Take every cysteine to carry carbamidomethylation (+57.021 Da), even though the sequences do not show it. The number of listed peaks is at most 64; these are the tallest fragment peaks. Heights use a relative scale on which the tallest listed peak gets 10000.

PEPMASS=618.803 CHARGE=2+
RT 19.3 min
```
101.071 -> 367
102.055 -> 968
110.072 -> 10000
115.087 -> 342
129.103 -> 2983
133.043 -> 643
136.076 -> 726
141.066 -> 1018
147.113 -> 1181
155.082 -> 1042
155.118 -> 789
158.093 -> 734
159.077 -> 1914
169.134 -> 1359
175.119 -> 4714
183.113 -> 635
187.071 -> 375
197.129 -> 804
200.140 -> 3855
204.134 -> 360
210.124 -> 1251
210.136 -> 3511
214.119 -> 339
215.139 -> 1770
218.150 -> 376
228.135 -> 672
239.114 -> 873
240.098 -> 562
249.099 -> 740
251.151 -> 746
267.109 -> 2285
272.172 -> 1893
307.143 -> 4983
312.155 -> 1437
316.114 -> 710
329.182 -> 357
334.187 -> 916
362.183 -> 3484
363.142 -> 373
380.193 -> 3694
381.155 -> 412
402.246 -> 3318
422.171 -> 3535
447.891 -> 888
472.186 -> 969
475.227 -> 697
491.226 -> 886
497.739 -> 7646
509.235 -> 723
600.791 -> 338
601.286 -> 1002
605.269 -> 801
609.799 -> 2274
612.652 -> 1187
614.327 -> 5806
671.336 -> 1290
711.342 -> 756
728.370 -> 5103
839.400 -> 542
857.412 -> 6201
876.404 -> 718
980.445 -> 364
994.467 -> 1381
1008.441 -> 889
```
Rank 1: ELHENPDQVR, probability 99%
PTMs: none
Theoretical neutral mass: 1235.5895 Da
Bonds covered: 6 of 9
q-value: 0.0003
Measured neutral mass: 1235.591 Da
Peak annotations:
```
101.071 -> 367 [imm. Q]
102.055 -> 968 [a1]
110.072 -> 10000 [imm. H]
115.087 -> 342 [n/a]
129.103 -> 2983 [n/a]
133.043 -> 643 [n/a]
136.076 -> 726 [n/a]
141.066 -> 1018 [n/a]
147.113 -> 1181 [n/a]
155.082 -> 1042 [n/a]
155.118 -> 789 [n/a]
158.093 -> 734 [y1-NH3]
159.077 -> 1914 [n/a]
169.134 -> 1359 [n/a]
175.119 -> 4714 [y1]
183.113 -> 635 [n/a]
187.071 -> 375 [n/a]
197.129 -> 804 [n/a]
200.140 -> 3855 [int(QV-CO)]
204.134 -> 360 [n/a]
210.124 -> 1251 [n/a]
210.136 -> 3511 [n/a]
214.119 -> 339 [n/a]
215.139 -> 1770 [a2]
218.150 -> 376 [n/a]
228.135 -> 672 [int(QV)]
239.114 -> 873 [int(HE-CO)]
240.098 -> 562 [n/a]
249.099 -> 740 [int(HE-H2O)]
251.151 -> 746 [int(LH)]
267.109 -> 2285 [int(HE)]
272.172 -> 1893 [n/a]
307.143 -> 4983 [n/a]
312.155 -> 1437 [n/a]
316.114 -> 710 [n/a]
329.182 -> 357 [n/a]
334.187 -> 916 [n/a]
362.183 -> 3484 [b3-H2O]
363.142 -> 373 [int(HEN-H2O)]
380.193 -> 3694 [b3]
381.155 -> 412 [int(HEN)]
402.246 -> 3318 [y3]
422.171 -> 3535 [n/a]
447.891 -> 888 [n/a]
472.186 -> 969 [n/a]
475.227 -> 697 [n/a]
491.226 -> 886 [b4-H2O]
497.739 -> 7646 [y8^2+]
509.235 -> 723 [b4]
600.791 -> 338 [n/a]
601.286 -> 1002 [n/a]
605.269 -> 801 [b5-H2O]
609.799 -> 2274 [precursor-H2O^2+]
612.652 -> 1187 [n/a]
614.327 -> 5806 [y5]
671.336 -> 1290 [n/a]
711.342 -> 756 [y6-NH3]
728.370 -> 5103 [y6]
839.400 -> 542 [y7-H2O]
857.412 -> 6201 [y7]
876.404 -> 718 [n/a]
980.445 -> 364 [n/a]
994.467 -> 1381 [y8]
1008.441 -> 889 [n/a]
```

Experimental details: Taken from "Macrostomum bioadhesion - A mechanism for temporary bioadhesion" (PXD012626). The sample was taken from Macrostomum lignano. Sample conditions: strain: DV1; material: tail tissue; extract: deglycosylated. The digestion used trypsin. Tandem mass spectra were obtained on Q Exactive by means of HCD fragmentation.